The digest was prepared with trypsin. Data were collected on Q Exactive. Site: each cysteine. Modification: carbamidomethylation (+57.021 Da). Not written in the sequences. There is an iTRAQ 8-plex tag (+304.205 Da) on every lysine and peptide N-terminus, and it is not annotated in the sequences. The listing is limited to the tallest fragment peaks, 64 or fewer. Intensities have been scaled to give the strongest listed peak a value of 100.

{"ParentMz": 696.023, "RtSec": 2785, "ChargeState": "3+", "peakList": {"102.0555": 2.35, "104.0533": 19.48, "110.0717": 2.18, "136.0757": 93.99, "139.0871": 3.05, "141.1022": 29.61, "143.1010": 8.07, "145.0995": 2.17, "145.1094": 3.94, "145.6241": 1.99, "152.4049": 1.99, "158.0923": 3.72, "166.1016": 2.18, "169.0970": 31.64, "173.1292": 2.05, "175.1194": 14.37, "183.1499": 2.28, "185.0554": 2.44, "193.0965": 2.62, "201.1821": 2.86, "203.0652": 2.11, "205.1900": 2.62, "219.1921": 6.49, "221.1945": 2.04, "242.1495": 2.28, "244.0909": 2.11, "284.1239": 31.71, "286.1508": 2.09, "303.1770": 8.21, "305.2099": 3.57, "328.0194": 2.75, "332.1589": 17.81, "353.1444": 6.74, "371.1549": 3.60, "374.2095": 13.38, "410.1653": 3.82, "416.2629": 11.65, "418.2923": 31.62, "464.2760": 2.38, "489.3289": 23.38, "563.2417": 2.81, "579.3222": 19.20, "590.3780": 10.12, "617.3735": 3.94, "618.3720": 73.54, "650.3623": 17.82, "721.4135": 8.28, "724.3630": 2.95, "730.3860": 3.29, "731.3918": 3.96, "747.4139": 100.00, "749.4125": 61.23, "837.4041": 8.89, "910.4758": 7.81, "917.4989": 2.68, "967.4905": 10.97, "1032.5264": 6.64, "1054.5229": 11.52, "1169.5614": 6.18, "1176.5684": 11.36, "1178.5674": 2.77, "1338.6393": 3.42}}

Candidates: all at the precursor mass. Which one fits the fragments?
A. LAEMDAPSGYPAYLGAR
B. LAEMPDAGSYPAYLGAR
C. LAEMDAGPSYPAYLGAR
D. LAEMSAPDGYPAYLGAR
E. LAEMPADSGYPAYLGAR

E, which is LAEMPADSGYPAYLGAR. Totals of matched b and y ions: 16 for A, 15 for B, 13 for C, 14 for D and 18 for E.

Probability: 99%
Ion assignments: y7 = 747.4139, Imm-Y = 136.0757, b3 = 618.3720, b4 = 749.4125, internal-PAD = 284.1239, internal-PA = 169.0970, b1 = 418.2923, internal-PA-28 = 141.1022, b2 = 489.3289, Imm-M = 104.0533, y5 = 579.3222, y6 = 650.3623, internal-YPA = 332.1589, y1 = 175.1194, y7^2+ = 374.2095, y4 = 416.2629, y10 = 1054.5229, b9 = 1176.5684, y9 = 967.4905, a3 = 590.3780, a4 = 721.4135, y3 = 303.1770, y8 = 910.4758, b7 = 1032.5264, y11 = 1169.5614, b4-18 = 731.3918, y1-17 = 158.0923, internal-PADS = 371.1549, intact tag = 305.2099, y7-17 = 730.3860, b6 = 917.4989, internal-DS-18 = 185.0554, Imm-E = 102.0555, internal-LGA = 242.1495, internal-DS = 203.0652, y3-17 = 286.1508